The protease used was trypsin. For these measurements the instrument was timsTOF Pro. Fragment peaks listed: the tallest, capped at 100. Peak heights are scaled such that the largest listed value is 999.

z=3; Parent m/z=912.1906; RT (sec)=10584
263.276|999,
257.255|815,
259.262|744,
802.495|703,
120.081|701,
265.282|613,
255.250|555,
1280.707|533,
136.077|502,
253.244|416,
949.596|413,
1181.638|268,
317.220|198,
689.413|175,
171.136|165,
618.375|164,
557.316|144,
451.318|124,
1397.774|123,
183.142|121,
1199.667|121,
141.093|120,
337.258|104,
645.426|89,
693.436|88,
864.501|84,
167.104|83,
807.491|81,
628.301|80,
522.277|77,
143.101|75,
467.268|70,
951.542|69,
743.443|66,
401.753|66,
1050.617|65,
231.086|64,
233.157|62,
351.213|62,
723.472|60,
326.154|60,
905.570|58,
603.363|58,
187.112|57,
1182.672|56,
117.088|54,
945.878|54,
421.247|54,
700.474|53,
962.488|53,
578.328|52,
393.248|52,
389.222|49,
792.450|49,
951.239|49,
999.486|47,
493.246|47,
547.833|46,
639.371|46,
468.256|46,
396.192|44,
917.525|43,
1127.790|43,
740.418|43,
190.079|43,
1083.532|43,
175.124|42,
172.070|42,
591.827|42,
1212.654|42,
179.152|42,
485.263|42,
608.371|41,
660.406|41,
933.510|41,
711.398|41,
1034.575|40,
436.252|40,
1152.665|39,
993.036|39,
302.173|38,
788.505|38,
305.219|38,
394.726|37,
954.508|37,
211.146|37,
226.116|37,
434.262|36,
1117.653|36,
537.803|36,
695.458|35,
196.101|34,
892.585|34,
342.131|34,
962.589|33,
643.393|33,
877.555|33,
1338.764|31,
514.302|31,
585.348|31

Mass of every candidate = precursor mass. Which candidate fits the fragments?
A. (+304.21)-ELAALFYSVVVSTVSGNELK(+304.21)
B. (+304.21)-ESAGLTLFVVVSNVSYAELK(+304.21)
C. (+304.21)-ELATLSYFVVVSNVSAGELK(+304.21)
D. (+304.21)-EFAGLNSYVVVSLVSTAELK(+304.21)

Option A.

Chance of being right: 0.99
Fragment matches: y1+ (451.318), y3+ (693.436), y4+ (807.491), y5+ (864.501), y6+ (951.542), y7+ (1050.617), b1+ (434.262), b3+ (618.375), b4+ (689.413), b5+ (802.495), b8+ (1199.667), b10+ (1397.774), y6-H2O++ (467.268), b8-H2O+ (1181.638), b9-H2O+ (1280.707), imm(F) (120.081), imm(Y) (136.077)